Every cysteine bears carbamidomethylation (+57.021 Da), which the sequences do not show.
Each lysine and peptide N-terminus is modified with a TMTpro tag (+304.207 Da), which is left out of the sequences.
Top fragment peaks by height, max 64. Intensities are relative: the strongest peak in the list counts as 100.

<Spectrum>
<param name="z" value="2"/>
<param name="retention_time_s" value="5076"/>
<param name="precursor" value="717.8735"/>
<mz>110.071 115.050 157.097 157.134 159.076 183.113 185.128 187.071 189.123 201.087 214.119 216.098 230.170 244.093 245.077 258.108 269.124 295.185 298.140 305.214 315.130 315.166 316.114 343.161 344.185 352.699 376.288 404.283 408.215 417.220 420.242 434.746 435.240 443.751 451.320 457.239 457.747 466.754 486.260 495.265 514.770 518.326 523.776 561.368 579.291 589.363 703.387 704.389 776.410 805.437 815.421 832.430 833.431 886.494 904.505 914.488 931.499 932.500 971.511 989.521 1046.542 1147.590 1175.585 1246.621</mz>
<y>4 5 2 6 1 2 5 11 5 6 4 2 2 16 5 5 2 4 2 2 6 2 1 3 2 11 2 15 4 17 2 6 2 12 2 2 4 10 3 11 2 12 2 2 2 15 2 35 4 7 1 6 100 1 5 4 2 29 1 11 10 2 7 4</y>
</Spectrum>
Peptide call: VNADEVGGEALG (secure)
Formula: C54[13C]7H100N14[15N]2O23
Calculated mass: 1433.7323 Da
Matched intensity: 73%
Bond coverage: 10 of 11
Specificity: one end was not made by the enzyme
Residues the ladder does not order: L11-G12
Marked peaks:
- GG internal, 115.050
- VG internal, 157.097
- AL-28 internal, 157.134
- AD-28 internal, 159.076
- AL internal, 185.128
- AD internal, 187.071
- y2, 189.123
- EA internal, 201.087
- VGG internal, 214.119
- GGE internal, 244.093
- DE internal, 245.077
- GEA internal, 258.108
- intact tag, 305.214
- GGEA internal, 315.130
- ADE internal, 316.114
- EVGG internal, 343.161
- a1, 376.288
- b1, 404.283
- b2, 518.326
- a3, 561.368
- b3, 589.363
- b4, 704.389
- a5, 805.437
- b5-18, 815.421
- b5, 833.431
- a6, 904.505
- b6-18, 914.488
- b6, 932.500
- b7-18, 971.511
- b7, 989.521
- b8, 1046.542
- a9, 1147.590
- b9, 1175.585
- b10, 1246.621

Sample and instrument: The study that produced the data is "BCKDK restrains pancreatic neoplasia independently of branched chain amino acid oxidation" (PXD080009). The sample analysed here came from Mus musculus. Conditions of this sample: material: pancreas tissue; extract: phosphopeptide enrichment (Fe-NTA). enzyme=trypsin. Fragmentation was carried out by HCD, with Orbitrap Fusion Lumos as the instrument.